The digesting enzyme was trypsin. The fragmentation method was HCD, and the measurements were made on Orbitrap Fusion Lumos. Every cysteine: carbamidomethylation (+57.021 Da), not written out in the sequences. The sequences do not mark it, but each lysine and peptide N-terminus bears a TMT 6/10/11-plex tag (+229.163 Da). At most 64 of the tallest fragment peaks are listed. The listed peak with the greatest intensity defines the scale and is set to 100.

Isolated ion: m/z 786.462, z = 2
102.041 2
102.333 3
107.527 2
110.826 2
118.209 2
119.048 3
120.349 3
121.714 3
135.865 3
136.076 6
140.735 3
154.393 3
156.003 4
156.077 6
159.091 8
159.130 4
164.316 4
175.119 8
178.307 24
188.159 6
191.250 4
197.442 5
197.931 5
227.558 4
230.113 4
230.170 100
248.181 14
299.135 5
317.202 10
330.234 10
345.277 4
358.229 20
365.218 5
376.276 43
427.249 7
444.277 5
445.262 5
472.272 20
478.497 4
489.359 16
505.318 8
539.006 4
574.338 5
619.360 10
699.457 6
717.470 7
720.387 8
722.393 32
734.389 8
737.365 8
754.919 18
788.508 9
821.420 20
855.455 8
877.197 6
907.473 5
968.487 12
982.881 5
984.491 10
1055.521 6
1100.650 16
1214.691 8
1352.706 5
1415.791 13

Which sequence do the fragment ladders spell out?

The precursor appears at m/z 786.462 with charge 2+; its neutral mass is 1570.909 Da.

The y ions, taken from the C-terminus, build up from water plus a proton (19.018):
y1 376.276: +357.258 = K(+229.16)
y2 489.359: +113.083 = L/I
y4 717.470: +228.111 = tentatively D + L/I, or E + V, or M + P, order unknown
y5 788.508: +71.038 = A
y 1100.650: +312.142 = residues left unassigned
y 1214.691: +114.041 = N
Last y ion to MH+: 357.23 = Q with the terminal +229.16

From the N-terminus, the b series, with one proton (1.007) as its origin:
b1 358.229: +357.222 = Q with the terminal +229.16
b2 472.272: +114.043 = N
b 855.455: +383.183 = residues left unassigned
b 984.491: +129.036 = E
Remaining mass between the last b ion and MH+ - H2O: 569.42 = residues left unassigned

From b 984.491, y 489.359 and the neutral mass: 99.07 = V

What the steps support is QN(312.142 Da)AEVLK; they leave the rest open. I and L are not distinguished.

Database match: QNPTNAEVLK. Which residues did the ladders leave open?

The gap of 312.142 is PTN, calculated 312.143.
The peptide's calculated mass is 1570.908 Da.

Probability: 0.99
Fragment annotation: tag ion 230.170, a1 330.234, b1 358.229, y1 376.276, a2 444.277, b2 472.272, y2 489.359, y4-H2O 699.457, y4 717.470, y5 788.508, b6 855.455, b7 984.491, y8 1100.650, y9 1214.691